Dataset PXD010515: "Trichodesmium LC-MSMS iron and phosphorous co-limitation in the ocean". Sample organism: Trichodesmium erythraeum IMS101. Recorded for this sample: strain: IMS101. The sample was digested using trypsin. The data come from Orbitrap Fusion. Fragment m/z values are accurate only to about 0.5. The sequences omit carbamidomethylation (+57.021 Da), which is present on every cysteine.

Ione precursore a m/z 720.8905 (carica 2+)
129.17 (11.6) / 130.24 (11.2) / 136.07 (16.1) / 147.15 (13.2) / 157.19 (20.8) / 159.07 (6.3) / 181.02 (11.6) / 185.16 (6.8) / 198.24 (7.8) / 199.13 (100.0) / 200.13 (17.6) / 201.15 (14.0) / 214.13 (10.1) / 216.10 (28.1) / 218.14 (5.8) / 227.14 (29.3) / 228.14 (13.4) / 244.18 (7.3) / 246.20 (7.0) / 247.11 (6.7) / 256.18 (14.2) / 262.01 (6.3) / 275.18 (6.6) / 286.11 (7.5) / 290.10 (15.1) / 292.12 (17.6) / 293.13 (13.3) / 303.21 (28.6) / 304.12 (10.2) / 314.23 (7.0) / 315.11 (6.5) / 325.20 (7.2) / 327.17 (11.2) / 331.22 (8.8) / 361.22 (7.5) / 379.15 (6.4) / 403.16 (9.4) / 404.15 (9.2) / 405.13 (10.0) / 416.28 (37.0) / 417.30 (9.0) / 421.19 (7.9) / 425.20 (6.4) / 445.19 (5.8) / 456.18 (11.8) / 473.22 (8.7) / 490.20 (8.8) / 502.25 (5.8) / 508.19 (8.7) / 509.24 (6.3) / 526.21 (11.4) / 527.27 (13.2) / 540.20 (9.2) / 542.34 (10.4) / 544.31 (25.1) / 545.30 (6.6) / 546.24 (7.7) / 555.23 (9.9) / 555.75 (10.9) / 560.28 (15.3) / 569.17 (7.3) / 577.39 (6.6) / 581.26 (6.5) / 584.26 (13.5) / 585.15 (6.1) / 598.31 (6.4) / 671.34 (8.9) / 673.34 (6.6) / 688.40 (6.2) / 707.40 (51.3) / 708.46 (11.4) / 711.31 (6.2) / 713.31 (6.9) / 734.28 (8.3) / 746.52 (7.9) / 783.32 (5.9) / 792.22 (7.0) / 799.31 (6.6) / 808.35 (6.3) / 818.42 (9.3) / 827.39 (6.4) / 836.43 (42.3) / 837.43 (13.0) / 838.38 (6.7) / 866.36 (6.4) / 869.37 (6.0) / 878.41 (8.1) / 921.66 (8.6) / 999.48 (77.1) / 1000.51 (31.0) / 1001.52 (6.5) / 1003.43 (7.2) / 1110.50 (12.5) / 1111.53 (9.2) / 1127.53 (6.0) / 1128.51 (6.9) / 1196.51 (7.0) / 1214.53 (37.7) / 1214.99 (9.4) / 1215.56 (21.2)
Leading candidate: LLSQYEYQIGVK (secure)
Chemical formula: C67H105N15O20; Calculated monoisotopic mass: 1439.7660 Da; Explained intensity: 47%; Backbone bonds with an ion: 10 of 11; Protein: Glycosyl transferase, family 2 (Tery_3434, Q10YZ7); Position in protein: 270-281; Protein's organism: Trichodesmium erythraeum; Observed mass: 1439.766 Da
Peak assignments: y1 (147.15) | y2 (246.20) | y3 (303.21) | y4 (416.28) | y5 (544.31) | y6 (707.40) | y7 (836.43) | y8 (999.48) | y9 (1127.53) | y10 (1214.53) | b2 (227.14) | b3 (314.23) | b6 (734.28) | y1-H2O (129.17) | y5-NH3 (527.27) | y7-H2O (818.42) | y10-H2O (1196.51) | b4-NH3 (425.20) | a2 (199.13) | a5 (577.39) | immonium Y (136.07) | y4 13C (417.30) | y5 13C (545.30) | y6 13C (708.46) | y7 13C (837.43) | y8 13C (1000.51)